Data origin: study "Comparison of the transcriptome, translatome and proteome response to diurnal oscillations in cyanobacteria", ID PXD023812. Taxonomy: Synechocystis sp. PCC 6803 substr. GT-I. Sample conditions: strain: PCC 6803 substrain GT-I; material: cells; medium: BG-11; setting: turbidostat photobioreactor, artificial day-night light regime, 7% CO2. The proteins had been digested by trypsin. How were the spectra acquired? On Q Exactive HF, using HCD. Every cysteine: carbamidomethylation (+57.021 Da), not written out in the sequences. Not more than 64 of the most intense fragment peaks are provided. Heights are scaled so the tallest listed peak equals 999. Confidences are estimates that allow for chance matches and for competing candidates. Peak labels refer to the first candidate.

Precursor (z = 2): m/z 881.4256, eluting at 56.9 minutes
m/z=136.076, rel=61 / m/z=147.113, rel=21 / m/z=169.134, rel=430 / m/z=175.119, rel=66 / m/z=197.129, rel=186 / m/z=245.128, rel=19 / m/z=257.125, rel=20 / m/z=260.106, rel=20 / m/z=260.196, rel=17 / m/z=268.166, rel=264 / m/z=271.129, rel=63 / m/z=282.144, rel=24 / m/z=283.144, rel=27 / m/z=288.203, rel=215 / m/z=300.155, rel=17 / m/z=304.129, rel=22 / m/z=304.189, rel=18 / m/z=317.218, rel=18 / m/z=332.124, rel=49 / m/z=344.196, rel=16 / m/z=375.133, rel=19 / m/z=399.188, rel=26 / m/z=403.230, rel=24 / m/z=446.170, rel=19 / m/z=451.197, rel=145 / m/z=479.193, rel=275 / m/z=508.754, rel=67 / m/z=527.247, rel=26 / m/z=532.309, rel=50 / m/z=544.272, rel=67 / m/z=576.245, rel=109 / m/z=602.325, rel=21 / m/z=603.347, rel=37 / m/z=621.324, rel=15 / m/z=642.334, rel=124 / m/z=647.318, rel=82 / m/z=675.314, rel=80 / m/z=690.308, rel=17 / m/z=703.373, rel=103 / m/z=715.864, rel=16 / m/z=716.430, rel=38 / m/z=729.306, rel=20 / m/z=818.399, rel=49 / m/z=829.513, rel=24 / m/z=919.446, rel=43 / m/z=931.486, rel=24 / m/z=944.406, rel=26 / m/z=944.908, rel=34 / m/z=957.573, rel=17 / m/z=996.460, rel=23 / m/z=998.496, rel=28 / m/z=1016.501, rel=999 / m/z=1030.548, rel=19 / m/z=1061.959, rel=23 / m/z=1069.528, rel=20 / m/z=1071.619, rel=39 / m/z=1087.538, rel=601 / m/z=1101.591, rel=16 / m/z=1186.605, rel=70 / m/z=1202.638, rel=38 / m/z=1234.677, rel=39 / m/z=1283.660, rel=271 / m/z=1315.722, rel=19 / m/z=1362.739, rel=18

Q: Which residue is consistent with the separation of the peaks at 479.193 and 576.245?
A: Peak-to-peak difference 97.052; matches proline (P), residue mass 97.053.

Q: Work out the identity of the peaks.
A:
175.119	y1
288.203	y2
403.230	y3
602.325	y5
703.373	y6
818.399	y7
919.446	y8
1016.501	y9
508.754	y9^2
1087.538	y10
544.272	y10^2
1186.605	y11
1283.660	y12
642.334	y12^2
715.864	y13^2
332.124	b3
479.193	b4
576.245	b5
675.314	b6
998.496	y9-18
1069.528	y10-18
304.129	a3
451.197	a4
647.318	a6
169.134	PV-28 internal
197.129	PV internal
245.128	FP internal
268.166	PVA internal
344.196	FPV internal
136.076	imm. Y

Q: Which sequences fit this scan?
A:
1. [Gln->pyro-Glu]-QGYFPVAPTDTAQDIR - 99%

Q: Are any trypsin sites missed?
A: None.